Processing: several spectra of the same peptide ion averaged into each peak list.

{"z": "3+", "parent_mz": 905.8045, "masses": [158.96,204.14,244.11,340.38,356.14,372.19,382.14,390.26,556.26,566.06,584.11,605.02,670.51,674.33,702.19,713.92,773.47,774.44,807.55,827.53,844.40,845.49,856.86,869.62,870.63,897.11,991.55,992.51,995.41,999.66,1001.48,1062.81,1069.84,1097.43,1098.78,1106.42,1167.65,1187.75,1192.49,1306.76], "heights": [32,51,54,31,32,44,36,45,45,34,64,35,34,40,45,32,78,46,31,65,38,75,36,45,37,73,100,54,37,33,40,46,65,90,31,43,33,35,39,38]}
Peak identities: 204.14 is y2; 390.26 is y4; 702.19 is y7; 773.47 is y8; 844.40 is y9; 991.55 is y10; 869.62 is b8; 1097.43 is b10; 827.53 is b15^2; 1062.81 is y11 or b20-H2O^2; 158.96 is imm(W); 774.44 is y8 13C; 992.51 is y10 13C
Sequences that fit:
  VGWQLADVDLIEANEAFAAQALSVGK	0.90
Modified residues: none | Theoretical neutral mass: 2714.3915 Da | Backbone bonds with an ion: 9 of 25 | Order taken from the database: V1-V8, D9-L10, I11-E15, Q20-L22, S23-V24, G25-K26

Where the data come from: Sample source (organism): Escherichia coli. The method of fragmentation was HCD. Fragments were measured at unit resolution, so match them within 0.5 m/z.